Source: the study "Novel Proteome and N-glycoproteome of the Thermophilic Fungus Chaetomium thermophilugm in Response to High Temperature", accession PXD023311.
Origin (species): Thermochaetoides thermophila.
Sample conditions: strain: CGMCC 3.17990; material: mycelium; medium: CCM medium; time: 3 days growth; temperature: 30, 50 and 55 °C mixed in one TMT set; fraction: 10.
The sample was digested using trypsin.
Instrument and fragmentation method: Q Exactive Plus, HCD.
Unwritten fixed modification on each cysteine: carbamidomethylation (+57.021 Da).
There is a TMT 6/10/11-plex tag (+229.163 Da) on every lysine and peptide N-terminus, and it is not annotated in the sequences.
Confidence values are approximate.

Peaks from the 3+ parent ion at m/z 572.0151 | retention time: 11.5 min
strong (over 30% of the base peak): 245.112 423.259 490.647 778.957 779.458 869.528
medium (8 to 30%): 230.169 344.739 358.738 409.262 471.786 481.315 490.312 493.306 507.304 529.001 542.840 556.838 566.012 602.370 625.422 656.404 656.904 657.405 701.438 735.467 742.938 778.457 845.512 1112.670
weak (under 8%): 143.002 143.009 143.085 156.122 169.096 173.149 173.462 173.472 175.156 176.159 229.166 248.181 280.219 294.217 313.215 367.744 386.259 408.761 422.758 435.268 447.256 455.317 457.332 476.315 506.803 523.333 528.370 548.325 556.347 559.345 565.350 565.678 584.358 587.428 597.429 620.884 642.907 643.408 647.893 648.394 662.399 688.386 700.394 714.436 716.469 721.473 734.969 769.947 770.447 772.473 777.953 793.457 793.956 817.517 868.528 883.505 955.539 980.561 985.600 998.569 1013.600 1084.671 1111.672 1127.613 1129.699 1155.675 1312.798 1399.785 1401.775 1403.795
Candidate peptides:
  KEEPAVKPE 99%
Mods: only the fixed ones
Formula: C69[13C]12H135N14[15N]3O22
Theoretical neutral mass: 1713.0281 Da
Bond coverage: 7 of 8
Stretches of unproven order: P8-E9
Assignments:
y2	245.112
y3	602.370
y4	701.438
y5	772.473
y6	869.528
y6 2+	435.268
y7	998.569
y8	1127.613
b1	587.428
b1 2+	294.217
b2	716.469
b2 2+	358.738
b3	845.512
b3 2+	423.259
b4 2+	471.786
b5	1013.600
b5 2+	507.304
b6	1112.670
b6 2+	556.838
b7 2+	735.467
y3-H2O	584.358
y7-H2O	980.561
b6-NH3 2+	548.325
a3	817.517
a5	985.600
a6	1084.671
precursor-H2O 3+	566.012
internal-AVK	528.370
internal-PAVK	625.422
intact tag	230.169